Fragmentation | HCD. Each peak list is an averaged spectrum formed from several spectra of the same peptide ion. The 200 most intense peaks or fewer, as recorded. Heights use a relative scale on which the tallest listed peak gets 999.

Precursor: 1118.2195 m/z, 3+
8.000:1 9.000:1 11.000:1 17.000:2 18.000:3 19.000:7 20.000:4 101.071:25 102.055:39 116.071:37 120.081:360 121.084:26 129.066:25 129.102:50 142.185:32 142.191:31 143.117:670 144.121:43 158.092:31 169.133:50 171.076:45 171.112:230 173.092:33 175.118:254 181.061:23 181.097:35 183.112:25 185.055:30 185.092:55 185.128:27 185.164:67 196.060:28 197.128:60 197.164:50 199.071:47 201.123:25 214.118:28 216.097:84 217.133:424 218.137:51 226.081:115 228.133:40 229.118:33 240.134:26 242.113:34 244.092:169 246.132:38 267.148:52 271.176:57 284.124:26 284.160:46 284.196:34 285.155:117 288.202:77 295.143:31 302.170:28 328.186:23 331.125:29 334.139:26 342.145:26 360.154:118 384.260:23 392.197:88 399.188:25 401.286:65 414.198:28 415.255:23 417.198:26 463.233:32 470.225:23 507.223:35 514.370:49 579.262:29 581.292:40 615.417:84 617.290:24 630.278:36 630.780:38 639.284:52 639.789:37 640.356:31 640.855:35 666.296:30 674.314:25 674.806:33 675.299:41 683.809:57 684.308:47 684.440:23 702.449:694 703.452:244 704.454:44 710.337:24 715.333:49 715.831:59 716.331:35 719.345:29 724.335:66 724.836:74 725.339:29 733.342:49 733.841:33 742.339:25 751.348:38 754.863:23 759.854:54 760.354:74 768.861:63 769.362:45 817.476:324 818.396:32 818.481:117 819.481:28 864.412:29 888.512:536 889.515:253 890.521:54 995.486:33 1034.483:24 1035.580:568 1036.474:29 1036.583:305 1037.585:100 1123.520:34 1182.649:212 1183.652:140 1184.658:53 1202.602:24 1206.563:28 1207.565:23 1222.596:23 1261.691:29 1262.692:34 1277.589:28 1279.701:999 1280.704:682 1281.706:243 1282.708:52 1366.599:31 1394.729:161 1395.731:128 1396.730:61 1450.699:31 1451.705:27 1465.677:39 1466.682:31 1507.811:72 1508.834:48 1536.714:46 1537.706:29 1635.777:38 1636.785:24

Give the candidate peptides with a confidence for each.
GINES[GG]DMVLMPDASTAVIDPFFADSTLIIR - 0.99

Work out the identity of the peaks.
y_1 175.118; y_2 288.202; y_3 401.286; y_4 514.370; y_5 615.417; y_6 702.449; y_7 817.476; y_8 888.512; y_9 1035.580; y_10 1182.649; y_11 1279.701; y_11++ 640.356; y_12 1394.729; y_13 1507.811; b_2 171.112; b_3 285.155; b_4 414.198; y_1-NH3 158.092; y_2-NH3 271.176; y_3-NH3 384.260; y_6-H2O 684.440; y_11-H2O 1261.691; a_2 143.117; internal TA 173.092; internal ID-CO 201.123; internal NE-CO 216.097; internal NE-H2O 226.081; internal IN 228.133; internal ID 229.118; internal NE 244.092; internal FF-CO 267.148; internal PDA 284.124; internal STL-H2O 284.160; internal AVI 284.196; internal FF 295.143; internal STL 302.170; internal VID 328.186; internal ES[GG] 331.125; internal FAD 334.139; internal DPF 360.154; internal PFF 392.197; internal STLI 415.255; internal DSTL 417.198; internal PFFA 463.233; internal DPFF 507.223; immonium E 102.055; immonium F 120.081; immonium F iso1 121.084; a_2 iso1 144.121; y_11++ iso1 640.855; y_6 iso1 703.452; y_6 iso2 704.454; y_7 iso1 818.481; y_7 iso2 819.481; y_8 iso1 889.515; y_8 iso2 890.521; y_9 iso1 1036.583; y_9 iso2 1037.585; y_10 iso1 1183.652; y_10 iso2 1184.658; y_11-H2O iso1 1262.692; y_11 iso1 1280.704; y_11 iso2 1281.706; y_11 iso3 1282.708; y_12 iso1 1395.731; y_12 iso2 1396.730; y_13 iso1 1508.834

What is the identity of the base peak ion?
The peak at m/z 1279.701 belongs to y_11, i.e. the last 11 residues (PFFADSTLIIR), charge 1+.

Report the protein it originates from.
Glutamine synthetase (glnA, P0A9C5), residues 60 to 89.

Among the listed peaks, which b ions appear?
b2, b3 and b4.

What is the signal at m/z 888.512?
m/z 888.512 is labelled y_8, which refers to the last 8 residues (ADSTLIIR), charge 1+.